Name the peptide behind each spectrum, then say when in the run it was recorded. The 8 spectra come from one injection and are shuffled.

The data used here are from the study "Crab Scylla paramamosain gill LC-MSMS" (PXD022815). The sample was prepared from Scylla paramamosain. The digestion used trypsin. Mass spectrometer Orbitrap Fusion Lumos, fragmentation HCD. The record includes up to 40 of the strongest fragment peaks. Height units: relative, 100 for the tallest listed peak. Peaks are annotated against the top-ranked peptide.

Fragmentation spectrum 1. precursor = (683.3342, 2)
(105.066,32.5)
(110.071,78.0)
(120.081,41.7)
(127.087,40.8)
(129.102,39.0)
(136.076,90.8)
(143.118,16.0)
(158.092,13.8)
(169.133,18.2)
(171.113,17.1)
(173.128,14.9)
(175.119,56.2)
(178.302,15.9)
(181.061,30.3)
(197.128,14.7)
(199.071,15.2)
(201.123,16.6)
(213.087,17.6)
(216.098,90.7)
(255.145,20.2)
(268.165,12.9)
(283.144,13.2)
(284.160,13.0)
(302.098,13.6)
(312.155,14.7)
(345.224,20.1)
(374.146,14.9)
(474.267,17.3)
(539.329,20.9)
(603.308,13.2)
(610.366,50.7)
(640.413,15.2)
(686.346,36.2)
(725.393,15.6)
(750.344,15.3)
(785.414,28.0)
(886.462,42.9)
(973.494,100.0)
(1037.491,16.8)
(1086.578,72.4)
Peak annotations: 175.119 = y1 +R, 345.224 = y3 +LG, 474.267 = y4 +E, 603.308 = y5 +E, 750.344 = y6 +M(+15.99), 1037.491 = y9 +STV, 216.098 = b2 +SQ, 158.092 = y1-NH3, 686.346 = y6-CH4SO, 785.414 = y7-CH4SO, 886.462 = y8-CH4SO, 973.494 = y9-CH4SO, 1086.578 = y10-CH4SO, 199.071 = b2-NH3, 312.155 = b3-NH3
Rank 1: SQLSTVM(+15.99)EELGR (very high, 99%)
RT (min): 29.5

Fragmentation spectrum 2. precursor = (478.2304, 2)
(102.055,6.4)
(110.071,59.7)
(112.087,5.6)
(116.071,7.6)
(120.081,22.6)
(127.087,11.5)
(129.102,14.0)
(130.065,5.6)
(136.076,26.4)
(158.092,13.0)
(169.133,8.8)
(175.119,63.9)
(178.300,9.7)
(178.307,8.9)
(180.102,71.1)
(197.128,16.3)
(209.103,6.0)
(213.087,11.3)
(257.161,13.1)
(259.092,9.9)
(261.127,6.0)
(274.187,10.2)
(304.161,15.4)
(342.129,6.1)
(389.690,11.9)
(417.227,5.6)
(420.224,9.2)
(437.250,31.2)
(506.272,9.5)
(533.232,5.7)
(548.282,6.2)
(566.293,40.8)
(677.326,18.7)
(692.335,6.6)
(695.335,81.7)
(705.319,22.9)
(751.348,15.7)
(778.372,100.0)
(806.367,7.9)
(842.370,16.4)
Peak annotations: 175.119 = y1 +R, 274.187 = y2 +V, 437.250 = y3 +Y, 566.293 = y4 +E, 695.335 = y5 +E, 842.370 = y6 +M(+15.99), 261.127 = b2 +IM(+15.99), 158.092 = y1-NH3, 257.161 = y2-NH3, 420.224 = y3-NH3, 548.282 = y4-H2O, 677.326 = y5-H2O, 778.372 = y6-CH4SO, 197.128 = b2-CH4SO, 259.092 = int EE, 102.055 = imm E, 112.087 = imm R-NH3, 136.076 = imm Y
Rank 1: IM(+15.99)EEYVR (very high, 99%)
RT (min): 15.5

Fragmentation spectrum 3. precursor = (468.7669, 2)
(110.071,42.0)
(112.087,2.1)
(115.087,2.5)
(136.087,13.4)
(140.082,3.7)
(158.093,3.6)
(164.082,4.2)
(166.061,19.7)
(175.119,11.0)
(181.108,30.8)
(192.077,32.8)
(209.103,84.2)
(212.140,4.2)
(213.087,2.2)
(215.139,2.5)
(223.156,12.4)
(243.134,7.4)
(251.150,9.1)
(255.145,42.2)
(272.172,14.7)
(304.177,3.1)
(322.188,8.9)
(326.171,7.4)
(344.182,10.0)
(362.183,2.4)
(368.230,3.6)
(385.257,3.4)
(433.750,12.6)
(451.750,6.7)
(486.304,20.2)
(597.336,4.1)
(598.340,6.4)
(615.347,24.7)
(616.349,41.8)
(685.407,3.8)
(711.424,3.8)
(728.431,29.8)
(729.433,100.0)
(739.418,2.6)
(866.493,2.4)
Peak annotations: 175.119 = y1 +R, 272.172 = y2 +P, 385.257 = y3 +L, 486.304 = y4 +T, 615.347 = y5 +E, 728.431 = y6 +L, 209.103 = b2 +AH, 322.188 = b3 +L, 158.093 = y1-NH3, 255.145 = y2-NH3, 368.230 = y3-NH3, 597.336 = y5-H2O, 304.177 = b3-H2O, 181.108 = a2, 215.139 = int TL, 223.156 = int HL-CO, 243.134 = int LE, 251.150 = int HL, 326.171 = int LET-H2O, 344.182 = int LET, 110.071 = imm H, 112.087 = imm R-NH3
Rank 1: AHLETLPR (very high, 99%)
RT (min): 14.5

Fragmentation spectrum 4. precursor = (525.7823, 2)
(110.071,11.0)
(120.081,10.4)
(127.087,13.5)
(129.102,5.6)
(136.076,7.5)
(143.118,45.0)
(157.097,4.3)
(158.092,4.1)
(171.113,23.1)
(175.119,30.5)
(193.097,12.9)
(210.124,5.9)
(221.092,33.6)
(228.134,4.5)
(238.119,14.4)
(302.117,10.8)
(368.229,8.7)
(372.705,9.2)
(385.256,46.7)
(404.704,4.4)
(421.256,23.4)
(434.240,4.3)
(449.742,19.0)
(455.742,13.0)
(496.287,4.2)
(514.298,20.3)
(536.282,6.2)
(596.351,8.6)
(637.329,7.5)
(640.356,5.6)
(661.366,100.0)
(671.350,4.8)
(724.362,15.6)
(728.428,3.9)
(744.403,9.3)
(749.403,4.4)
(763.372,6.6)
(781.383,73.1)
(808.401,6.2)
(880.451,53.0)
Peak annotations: 175.119 = y1 +R, 421.256 = y3 +FV, 536.282 = y4 +D, 637.329 = y5 +T, 724.362 = y6 +S, 781.383 = y7 +G, 880.451 = y8 +V, 171.113 = b2 +AV, 158.092 = y1-NH3, 763.372 = y7-H2O, 143.118 = a2, 129.102 = int VG-CO, 157.097 = int VG, 120.081 = imm F
Rank 1: AVVGSTDFVR (very high, 99%)
RT (min): 24.7

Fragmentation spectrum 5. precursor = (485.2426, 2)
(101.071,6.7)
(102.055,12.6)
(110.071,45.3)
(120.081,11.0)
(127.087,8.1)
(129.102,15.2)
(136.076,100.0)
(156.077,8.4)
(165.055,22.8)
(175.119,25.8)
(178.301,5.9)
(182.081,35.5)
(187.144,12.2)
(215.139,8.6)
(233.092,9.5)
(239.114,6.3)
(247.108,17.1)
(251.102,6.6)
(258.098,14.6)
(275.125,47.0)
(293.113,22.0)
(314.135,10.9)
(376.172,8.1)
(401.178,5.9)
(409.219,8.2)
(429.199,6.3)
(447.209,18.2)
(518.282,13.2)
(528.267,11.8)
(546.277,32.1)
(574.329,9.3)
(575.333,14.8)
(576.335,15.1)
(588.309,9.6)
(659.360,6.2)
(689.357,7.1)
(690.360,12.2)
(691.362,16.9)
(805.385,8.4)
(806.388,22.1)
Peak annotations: 182.081 = y1 +Y, 275.125 = b2 +HH, 376.172 = b3 +T, 447.209 = b4 +A, 546.277 = b5 +V, 659.360 = b6 +L, 293.113 = y2-H2O, 429.199 = b4-H2O, 528.267 = b5-H2O, 518.282 = a5, 239.114 = int HT, 409.219 = int HTAV, 102.055 = imm E, 110.071 = imm H, 136.076 = imm Y
Rank 1: HHTAVLEY (very high, 99%)
RT (min): 15.5

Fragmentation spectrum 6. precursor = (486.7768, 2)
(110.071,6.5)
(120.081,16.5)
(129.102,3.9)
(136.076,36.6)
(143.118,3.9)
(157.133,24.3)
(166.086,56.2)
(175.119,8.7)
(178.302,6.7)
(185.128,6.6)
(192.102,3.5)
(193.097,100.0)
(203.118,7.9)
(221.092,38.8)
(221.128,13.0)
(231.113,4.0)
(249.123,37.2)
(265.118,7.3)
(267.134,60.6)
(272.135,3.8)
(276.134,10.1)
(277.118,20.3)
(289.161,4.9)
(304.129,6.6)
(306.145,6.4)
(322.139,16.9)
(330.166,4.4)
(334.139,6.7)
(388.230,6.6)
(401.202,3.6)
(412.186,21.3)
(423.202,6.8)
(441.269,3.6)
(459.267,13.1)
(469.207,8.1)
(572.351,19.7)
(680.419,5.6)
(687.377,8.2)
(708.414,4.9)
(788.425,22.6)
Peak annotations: 175.119 = y1 +R, 289.161 = y3 +GG, 388.230 = y4 +V, 459.267 = y5 +A, 572.351 = y6 +L, 687.377 = y7 +D, 788.425 = y8 +T, 185.128 = b2 +AI, 401.202 = b4 +TD, 272.135 = y3-NH3, 157.133 = a2
Rank 1: AITDLAVGGR (very high, 99%)
RT (min): 27.1

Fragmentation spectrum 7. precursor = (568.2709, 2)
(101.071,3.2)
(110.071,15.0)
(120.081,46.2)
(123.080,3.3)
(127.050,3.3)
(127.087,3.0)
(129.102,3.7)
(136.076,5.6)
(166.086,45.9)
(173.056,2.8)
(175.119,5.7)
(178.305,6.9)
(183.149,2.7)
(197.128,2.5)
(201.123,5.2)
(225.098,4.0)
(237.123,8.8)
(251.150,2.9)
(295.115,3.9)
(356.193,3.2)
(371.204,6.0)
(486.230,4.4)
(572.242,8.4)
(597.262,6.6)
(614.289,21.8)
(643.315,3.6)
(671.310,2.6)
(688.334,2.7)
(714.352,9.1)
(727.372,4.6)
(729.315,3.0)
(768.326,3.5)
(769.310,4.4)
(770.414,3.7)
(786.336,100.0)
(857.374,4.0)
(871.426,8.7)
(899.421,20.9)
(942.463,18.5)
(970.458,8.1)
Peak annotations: 166.086 = y1 +F, 237.123 = y2 +A, 173.056 = b2 +GD, 572.242 = b5 +QDR, 671.310 = b6 +V, 786.336 = b7 +D, 899.421 = b8 +L, 970.458 = b9 +A, 768.326 = b7-H2O, 769.310 = b7-NH3, 643.315 = a6, 871.426 = a8, 942.463 = a9, 371.204 = int DRV, 486.230 = int DRVD, 101.071 = imm Q, 120.081 = imm F
Rank 1: GDQDRVDLAF (very high, 99%)
RT (min): 36.9

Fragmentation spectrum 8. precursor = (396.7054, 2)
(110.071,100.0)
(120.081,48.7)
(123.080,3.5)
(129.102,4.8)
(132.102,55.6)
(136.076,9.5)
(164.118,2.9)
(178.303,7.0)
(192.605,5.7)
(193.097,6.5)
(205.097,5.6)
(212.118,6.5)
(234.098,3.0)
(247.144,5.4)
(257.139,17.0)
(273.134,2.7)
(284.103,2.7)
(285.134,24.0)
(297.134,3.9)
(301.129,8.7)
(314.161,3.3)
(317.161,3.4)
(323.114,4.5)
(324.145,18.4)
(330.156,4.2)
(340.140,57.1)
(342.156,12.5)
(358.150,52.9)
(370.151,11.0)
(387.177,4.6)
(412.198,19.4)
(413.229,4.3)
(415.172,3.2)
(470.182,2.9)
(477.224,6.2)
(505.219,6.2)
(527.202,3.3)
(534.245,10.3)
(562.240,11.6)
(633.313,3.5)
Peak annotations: 132.102 = y1 +L, 358.150 = b3 +GYH, 505.219 = b4 +F, 562.240 = b5 +G, 340.140 = b3-H2O, 193.097 = a2, 330.156 = a3, 477.224 = a4, 534.245 = a5, 205.097 = int FG, 257.139 = int HF-CO, 273.134 = int YH-CO, 285.134 = int HF, 301.129 = int YH, 342.156 = int HFG, 110.071 = imm H, 120.081 = imm F, 136.076 = imm Y
Rank 1: GYHFGVL (high, 85%)
RT (min): 35.2